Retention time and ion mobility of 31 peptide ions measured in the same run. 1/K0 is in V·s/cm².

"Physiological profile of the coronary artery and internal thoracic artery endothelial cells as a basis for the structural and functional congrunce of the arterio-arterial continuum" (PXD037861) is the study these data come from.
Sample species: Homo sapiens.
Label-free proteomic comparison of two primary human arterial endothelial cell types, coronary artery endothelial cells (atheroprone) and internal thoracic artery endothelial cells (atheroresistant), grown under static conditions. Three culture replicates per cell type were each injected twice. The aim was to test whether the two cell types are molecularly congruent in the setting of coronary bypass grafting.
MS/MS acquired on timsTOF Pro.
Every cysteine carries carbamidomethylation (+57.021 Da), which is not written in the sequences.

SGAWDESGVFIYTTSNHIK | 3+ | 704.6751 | 30.0 min | 1.000
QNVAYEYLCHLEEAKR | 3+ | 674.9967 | 28.4 min | 0.904
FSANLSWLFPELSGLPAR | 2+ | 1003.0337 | 46.9 min | 1.197
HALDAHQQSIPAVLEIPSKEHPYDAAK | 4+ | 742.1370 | 23.3 min | 1.081
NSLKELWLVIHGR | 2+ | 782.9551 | 32.4 min | 1.125
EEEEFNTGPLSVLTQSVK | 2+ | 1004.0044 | 36.8 min | 1.202
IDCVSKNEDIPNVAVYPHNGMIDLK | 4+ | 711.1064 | 28.3 min | 0.987
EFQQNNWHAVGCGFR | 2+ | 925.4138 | 21.2 min | 1.137
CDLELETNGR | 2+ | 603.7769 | 14.8 min | 0.929
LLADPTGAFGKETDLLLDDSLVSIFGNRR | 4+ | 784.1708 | 46.7 min | 1.000
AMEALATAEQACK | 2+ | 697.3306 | 17.3 min | 1.059
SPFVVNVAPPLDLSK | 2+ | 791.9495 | 34.7 min | 1.072
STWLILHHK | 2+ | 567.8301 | 17.4 min | 0.931
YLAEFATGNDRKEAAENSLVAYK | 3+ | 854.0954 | 23.2 min | 1.083
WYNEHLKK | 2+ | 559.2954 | 9.3 min | 0.906
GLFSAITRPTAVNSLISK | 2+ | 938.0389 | 32.6 min | 1.211
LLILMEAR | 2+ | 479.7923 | 28.5 min | 0.861
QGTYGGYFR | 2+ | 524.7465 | 16.7 min | 0.875
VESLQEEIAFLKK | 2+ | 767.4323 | 29.5 min | 1.083
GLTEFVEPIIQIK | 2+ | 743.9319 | 37.7 min | 1.060
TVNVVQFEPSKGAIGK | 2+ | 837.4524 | 21.7 min | 1.128
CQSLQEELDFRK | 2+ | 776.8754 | 20.9 min | 1.053
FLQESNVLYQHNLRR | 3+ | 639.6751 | 19.7 min | 0.910
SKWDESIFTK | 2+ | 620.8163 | 21.1 min | 0.939
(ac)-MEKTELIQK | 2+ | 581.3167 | 17.1 min | 0.938
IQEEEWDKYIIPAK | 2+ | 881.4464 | 28.1 min | 1.141
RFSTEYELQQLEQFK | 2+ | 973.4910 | 31.1 min | 1.172
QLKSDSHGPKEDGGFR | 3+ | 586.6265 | 7.9 min | 0.886
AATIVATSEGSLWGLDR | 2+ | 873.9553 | 31.7 min | 1.174
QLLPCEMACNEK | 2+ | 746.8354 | 19.7 min | 1.029
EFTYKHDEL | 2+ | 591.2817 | 15.3 min | 0.922